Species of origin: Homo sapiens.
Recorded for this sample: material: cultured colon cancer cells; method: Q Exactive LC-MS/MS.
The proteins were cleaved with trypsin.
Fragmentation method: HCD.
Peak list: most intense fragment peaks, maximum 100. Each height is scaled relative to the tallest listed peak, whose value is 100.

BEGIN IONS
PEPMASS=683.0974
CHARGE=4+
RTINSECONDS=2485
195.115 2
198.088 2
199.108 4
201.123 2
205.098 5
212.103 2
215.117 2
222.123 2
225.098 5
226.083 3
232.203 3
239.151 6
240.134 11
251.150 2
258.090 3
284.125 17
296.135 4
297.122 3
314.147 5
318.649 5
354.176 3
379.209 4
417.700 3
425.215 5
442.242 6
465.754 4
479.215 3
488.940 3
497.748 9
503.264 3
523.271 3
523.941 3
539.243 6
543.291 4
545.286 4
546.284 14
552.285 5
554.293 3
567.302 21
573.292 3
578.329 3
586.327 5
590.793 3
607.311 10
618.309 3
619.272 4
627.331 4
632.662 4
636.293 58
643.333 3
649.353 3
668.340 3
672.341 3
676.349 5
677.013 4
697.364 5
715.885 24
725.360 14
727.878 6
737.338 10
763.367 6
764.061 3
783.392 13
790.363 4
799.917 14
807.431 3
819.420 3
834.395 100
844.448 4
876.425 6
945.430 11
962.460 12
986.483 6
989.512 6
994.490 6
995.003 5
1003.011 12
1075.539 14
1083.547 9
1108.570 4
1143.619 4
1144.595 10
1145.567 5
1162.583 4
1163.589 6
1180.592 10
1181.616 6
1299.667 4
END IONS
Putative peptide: KQNAPGEPGGRPLQHSLQPTPC[Carbamidomethyl]FGR
Assignment confidence: 99%
Elemental formula: C117H185N39O35S | Theoretical neutral mass: 2728.3616 Da | Mass error: -0.4 ppm | Explained intensity: 59% | Protein: ATP-dependent DNA helicase DDX31 (DDX31, Q9H8H2) | Protein positions: 804-828 | Order taken from the database: K1-A4, P5-E7, P8-R11, P12-Q14, F23-R25
Peak labels:
834.395 y7
636.293 y5
715.885 b14++
284.125 int PGE
725.360 b7
1075.539 y9
1003.011 y18++
962.460 y8
945.430 y8-NH3
240.134 b2-NH3
737.338 y6
239.151 b2-H2O
539.243 y4
442.242 b4
1163.589 y10 13C
994.490 y18-NH3++
225.098 int HS
318.649 y5++
697.364 a7
314.147 int QNA
552.285 b16+++
205.098 int FG
425.215 b4-NH3
1162.583 y10
619.272 y5-NH3
632.662 b18+++
199.108 int PT
379.209 y3
643.333 b13-NH3++
523.271 b15+++
819.420 y14++
417.700 y7++
354.176 b3-NH3
258.090 int PC[Carbamidomethyl]
212.103 int PGG
201.123 int SL
215.117 y2-NH3